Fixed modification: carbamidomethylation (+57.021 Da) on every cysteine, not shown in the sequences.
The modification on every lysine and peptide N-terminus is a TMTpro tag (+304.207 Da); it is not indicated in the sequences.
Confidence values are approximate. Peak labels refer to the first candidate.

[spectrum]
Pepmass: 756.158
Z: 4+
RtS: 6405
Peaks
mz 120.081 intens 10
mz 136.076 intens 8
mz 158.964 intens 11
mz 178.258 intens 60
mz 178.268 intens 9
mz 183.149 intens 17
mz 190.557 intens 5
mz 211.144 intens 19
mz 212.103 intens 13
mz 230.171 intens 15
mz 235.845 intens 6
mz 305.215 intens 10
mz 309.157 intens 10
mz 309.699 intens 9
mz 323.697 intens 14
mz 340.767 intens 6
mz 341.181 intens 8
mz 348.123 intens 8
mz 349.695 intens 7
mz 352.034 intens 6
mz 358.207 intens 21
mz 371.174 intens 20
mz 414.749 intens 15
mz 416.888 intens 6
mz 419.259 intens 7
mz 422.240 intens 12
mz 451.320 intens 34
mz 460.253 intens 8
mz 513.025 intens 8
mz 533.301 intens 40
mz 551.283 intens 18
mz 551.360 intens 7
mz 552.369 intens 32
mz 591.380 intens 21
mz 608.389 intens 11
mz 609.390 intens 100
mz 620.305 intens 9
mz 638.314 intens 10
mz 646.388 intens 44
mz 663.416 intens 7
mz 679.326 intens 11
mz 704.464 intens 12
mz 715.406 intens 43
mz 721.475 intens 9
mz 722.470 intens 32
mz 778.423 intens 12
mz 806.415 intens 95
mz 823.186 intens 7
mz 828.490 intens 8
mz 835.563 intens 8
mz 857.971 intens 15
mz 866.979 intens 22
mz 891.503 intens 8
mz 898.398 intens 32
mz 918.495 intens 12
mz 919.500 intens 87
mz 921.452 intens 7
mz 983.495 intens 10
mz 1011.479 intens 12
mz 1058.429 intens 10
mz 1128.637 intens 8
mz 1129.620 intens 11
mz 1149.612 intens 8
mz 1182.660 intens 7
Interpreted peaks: 183.15 = internal LP-CO; 211.14 = internal LP; 212.10 = internal PN; 305.22 = intact tag; 309.16 = internal PPN; 348.12 = internal ESM; 371.17 = internal CLP; 419.26 = b1; 422.24 = internal PPNI; 451.32 = y1; 533.30 = b2; 551.28 = internal PPNIE; 552.37 = y2; 591.38 = y3-H2O; 609.39 = y3; 638.31 = internal PPNIES; 646.39 = b3; 679.33 = internal PICPPN; 704.46 = y4-H2O; 722.47 = y4; 778.42 = a4; 806.42 = b4; 835.56 = y5; 857.97 = y13-H2O^2; 866.98 = y13^2; 891.50 = a5; 919.50 = b5
Suggested sequence: NNLCLPICPPNIESMEILGTK
Certainty: 99%
Share of listed intensity explained: 61%; Backbone bonds with an ion: 11 of 20; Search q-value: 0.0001; Protein's organism: Mus musculus; Precursor neutral mass: 3020.603 Da; Residues the ladder does not order: P6-C8, P9-E16

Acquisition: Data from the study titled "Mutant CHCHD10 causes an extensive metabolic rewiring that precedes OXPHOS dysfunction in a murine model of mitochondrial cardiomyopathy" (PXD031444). The sample material stems from Mus musculus. Protease: trypsin. Run on Orbitrap Fusion Lumos, fragmented with HCD.